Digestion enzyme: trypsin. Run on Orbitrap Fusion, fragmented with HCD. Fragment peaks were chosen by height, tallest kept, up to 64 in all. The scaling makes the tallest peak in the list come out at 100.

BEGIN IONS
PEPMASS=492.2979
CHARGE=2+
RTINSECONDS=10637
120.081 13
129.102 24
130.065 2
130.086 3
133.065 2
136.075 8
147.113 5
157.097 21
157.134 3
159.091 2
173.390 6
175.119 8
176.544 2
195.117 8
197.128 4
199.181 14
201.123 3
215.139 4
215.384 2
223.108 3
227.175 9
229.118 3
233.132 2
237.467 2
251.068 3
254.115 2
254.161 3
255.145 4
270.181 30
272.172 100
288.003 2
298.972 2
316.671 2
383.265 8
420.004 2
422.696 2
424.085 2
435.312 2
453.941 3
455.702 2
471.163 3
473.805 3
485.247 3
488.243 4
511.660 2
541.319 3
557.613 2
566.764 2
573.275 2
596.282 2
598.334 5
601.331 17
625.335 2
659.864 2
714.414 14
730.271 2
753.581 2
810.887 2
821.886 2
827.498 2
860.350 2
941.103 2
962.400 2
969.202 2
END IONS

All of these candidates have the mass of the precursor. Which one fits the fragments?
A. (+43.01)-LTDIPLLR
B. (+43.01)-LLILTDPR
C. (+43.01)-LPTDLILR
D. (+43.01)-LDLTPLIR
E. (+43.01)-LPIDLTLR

The answer is B, (+43.01)-LLILTDPR. The number of matched b and y ions is 3 for A, 9 for B, 3 for C, 3 for D and 3 for E.

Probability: 0.85
Interpreted peaks: 272.172 is y2+; 270.181 is b2+; 129.102 is a1+; 157.097 is b1+; 601.331 is y5+; 714.414 is y6+; 199.181 is internal LI-CO; 227.175 is internal LI; 175.119 is y1+; 383.265 is b3+; 215.139 is internal LT; 255.145 is y2-NH3+; 488.243 is y4+; 197.128 is internal LT-H2O; 254.161 is y2-H2O+; 827.498 is y7+